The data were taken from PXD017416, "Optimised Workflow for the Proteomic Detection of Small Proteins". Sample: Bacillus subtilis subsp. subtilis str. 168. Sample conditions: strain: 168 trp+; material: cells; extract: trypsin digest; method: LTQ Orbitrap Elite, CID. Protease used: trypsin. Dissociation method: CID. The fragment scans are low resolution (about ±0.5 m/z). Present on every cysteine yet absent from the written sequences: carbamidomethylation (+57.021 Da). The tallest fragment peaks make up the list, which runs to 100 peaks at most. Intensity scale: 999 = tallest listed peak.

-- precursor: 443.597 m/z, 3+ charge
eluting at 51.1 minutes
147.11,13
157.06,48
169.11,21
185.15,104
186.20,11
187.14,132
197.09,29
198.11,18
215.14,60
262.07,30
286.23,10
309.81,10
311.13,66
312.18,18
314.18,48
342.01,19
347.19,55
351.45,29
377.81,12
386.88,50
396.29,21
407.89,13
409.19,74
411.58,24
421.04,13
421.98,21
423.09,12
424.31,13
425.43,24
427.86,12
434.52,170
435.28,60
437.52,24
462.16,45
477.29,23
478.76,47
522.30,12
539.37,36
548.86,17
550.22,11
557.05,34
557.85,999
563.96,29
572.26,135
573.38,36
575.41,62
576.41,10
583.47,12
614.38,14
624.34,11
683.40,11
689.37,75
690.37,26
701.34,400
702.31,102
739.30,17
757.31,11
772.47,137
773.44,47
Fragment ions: 557.85 [y10^2+] | 187.14 [a2 or b4^2+] | 215.14 [b2] | 478.76 [y8^2+] | 197.09 [b2-18] | 477.29 [b9^2+]
Possible identities:
1. TISAPLKLETQK (probable)
PTMs: none
Molecular formula: C59H105N15O19
Calculated mass: 1327.7711 Da
Share of listed intensity explained: 36%
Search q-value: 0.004